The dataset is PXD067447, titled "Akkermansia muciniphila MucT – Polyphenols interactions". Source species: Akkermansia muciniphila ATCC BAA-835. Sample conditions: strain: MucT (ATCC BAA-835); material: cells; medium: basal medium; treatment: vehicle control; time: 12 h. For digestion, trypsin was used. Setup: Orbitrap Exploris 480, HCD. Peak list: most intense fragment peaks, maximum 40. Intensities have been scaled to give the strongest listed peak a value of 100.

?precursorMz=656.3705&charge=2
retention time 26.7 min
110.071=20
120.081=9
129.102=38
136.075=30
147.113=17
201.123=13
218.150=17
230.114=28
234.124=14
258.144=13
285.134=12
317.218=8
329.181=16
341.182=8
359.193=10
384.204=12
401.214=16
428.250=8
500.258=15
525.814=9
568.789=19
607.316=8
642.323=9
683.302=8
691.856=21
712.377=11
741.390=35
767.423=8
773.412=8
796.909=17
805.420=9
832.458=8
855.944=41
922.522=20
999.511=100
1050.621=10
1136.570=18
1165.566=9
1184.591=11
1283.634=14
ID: NFKAEVYVLTK (90%)
PTMs: none
Cleavages seen: 3 of 10
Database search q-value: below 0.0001
From protein: Elongation factor Tu (tuf, B2UQY9)
Position in protein: 304-314
Organism: Akkermansia muciniphila
Observed mass: 1310.726 Da
Residues whose order the peaks leave open: N1-F2, A4-T10
Peaks accounted for: 120.081 imm. F | 129.102 y1-H2O+ | 136.075 imm. Y | 147.113 y1+ | 234.124 a2+ | 525.814 y9++ | 922.522 y8+ | 1050.621 y9+
Probable second peptide in the scan: SGITQVVFHPEVNQDVAK/3 at m/z 656.68, with 218.150 y2+ | 258.144 b3+ | 317.218 y3+ | 359.193 b4+ | 773.412 y7+ | 832.458 b8+ | 999.511 y9+ | 1136.570 y10+ | 1283.634 y11+